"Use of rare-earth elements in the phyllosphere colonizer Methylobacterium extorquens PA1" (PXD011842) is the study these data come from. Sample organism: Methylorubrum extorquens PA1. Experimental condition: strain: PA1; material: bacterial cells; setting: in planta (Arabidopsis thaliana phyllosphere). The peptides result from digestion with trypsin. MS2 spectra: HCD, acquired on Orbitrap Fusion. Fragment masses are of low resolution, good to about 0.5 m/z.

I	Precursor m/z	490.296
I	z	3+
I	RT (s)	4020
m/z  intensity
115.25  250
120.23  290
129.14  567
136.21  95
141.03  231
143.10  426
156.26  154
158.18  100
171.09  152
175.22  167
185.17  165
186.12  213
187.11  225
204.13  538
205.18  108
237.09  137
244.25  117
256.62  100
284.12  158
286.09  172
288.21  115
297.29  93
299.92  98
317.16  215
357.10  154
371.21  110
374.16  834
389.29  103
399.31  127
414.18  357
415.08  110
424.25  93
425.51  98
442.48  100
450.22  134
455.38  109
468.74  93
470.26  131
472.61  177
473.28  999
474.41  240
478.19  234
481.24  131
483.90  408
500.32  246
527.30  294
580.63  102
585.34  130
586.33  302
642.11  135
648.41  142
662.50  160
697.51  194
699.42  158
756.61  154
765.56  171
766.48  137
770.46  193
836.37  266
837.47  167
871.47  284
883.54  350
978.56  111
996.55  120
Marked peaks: y2+ +GK = 204.13 | y3+ +I = 317.16 | y4+ +G = 374.16 | y5+ +V = 473.28 | y5++ = 237.09 | y6+ +I = 586.33 | y8+ +GL = 756.61 | y9+ +N[Deamidated] = 871.47 | y10++ +K = 500.32 | y12++ +GI = 585.34 | y13++ +L = 642.11 | b5+ = 470.26 | b8+ +KN[Deamidated]G = 770.46 | b9+ +L = 883.54 | b9++ = 442.48 | b10+ +I = 996.55 | y1-H2O+ = 129.14 | y2-H2O+ = 186.12 | b10-H2O+ = 978.56 | b2+ or y2-NH3+ = 187.11 | b4+ or b7++ = 357.10 | y7+ or y14++ = 699.42 | y5+ isotope = 474.41
Rank 1: ADLGIKN[Deamidated]GLIVGIGK, 0.98
Modifications: deamidation on N7
Chemical formula: C66H117N17O20
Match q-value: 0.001
Protein: Urease subunit alpha (ureC, A0A1S1P8W5)